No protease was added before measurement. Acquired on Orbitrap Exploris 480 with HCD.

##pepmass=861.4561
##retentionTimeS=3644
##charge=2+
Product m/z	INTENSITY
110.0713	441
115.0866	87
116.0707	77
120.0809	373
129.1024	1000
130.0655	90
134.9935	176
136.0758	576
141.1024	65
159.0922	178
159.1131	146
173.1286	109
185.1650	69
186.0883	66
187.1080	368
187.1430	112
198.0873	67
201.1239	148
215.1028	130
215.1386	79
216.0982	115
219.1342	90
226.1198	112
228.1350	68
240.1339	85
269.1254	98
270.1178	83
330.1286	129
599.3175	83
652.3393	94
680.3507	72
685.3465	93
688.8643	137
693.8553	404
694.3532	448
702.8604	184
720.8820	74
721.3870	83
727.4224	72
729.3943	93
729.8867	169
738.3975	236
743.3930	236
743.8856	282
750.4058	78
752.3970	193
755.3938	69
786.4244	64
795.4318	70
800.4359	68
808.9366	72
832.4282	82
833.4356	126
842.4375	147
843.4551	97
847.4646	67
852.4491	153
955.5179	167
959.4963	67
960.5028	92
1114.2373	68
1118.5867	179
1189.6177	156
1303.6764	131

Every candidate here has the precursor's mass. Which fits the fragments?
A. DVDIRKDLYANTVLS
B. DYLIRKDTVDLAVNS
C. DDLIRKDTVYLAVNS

Answer: A (DVDIRKDLYANTVLS).

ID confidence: near certain
Fragment annotation: 136.0758 immonium Y, 694.3532 b12-NH3^2+, 693.8553 b12-H2O^2+, 187.1080 a2, 743.8856 b13-NH3^2+, 743.3930 b13-H2O^2+, 752.3970 b13^2+, 702.8604 b12^2+, 1118.5867 b9, 955.5179 b8, 1189.6177 b10, 852.4491 precursor-H2O^2+, 201.1239 y2-H2O, 842.4375 b7, 1303.6764 b11, 215.1028 b2, 330.1286 b3, 216.0982 internal NT, 652.3393 b11^2+, 219.1342 y2, 599.3175 b5, 808.9366 b14^2+, 727.4224 b6, 795.4318 y14-NH3^2+, 800.4359 b14-NH3^2+, 198.0873 internal NT-H2O, 186.0883 internal AN